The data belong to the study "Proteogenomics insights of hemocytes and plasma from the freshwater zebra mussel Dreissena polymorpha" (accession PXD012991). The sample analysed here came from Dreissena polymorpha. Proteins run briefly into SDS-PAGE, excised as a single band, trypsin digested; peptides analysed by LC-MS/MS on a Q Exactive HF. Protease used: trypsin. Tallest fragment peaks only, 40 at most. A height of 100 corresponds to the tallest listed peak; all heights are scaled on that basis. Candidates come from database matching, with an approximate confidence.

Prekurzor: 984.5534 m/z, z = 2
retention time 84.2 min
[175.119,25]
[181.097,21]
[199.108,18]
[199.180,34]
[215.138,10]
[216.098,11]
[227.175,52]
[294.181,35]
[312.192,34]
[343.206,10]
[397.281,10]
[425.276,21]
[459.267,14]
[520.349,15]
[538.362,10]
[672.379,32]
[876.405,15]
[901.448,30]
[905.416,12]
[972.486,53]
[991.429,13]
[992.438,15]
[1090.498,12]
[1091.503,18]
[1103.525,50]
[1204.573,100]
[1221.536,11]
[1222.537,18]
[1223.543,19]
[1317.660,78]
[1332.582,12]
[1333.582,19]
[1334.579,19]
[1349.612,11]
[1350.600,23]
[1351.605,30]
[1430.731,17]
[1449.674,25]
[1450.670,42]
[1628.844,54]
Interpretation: LLLPTILTMANDNVANVR [confident]
PTMs: none | Calculated monoisotopic mass: 1967.0874 Da | Error: +2.5 ppm | Share of listed intensity explained: 67% | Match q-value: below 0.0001 | Protein: Phosphatase PP2A regulatory subunit A/Splicing factor 3B subunit 1-like HEAT repeat domain-containing protein (DPMN_058194, A0A9D4C1Q3) | Protein positions: 562-579
Marked peaks:
  175.119 y1
  181.097 internal PT-H2O
  199.108 internal PT
  199.180 a2
  215.138 internal TI
  227.175 b2
  294.181 internal LPT-H2O
  312.192 internal LPT
  425.276 internal LLPT
  459.267 y4
  520.349 b5-H2O
  538.362 b5
  672.379 y6
  901.448 y8
  972.486 y9
  1103.525 y10
  1204.573 y11
  1317.660 y12
  1430.731 y13
  1628.844 y15
Likely also present: GMNTLVQMVDELSNEER (2+), giving y7 876.405, y8 991.429, y9 1090.498, y10 1221.536